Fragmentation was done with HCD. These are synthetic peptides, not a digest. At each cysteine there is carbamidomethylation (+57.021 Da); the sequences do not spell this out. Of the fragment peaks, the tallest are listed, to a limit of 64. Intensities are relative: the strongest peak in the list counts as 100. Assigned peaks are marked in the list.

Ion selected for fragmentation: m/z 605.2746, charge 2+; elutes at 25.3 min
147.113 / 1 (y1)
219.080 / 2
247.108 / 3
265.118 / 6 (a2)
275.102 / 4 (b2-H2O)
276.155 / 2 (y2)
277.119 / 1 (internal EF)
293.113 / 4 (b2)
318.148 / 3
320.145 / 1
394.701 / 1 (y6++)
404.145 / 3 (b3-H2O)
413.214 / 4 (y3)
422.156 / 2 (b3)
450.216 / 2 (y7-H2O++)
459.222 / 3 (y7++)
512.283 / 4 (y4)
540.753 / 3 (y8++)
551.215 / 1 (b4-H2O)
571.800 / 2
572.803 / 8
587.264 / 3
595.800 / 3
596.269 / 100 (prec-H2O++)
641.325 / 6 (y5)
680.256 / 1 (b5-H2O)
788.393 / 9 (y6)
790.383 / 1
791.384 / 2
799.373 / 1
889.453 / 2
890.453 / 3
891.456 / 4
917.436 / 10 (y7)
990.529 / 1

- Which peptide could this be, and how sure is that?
  EYEFEVHEK
Assignment confidence: 0.99

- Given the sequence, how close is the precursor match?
  That is an error of -0.3 ppm, since the calculated m/z is 605.2748.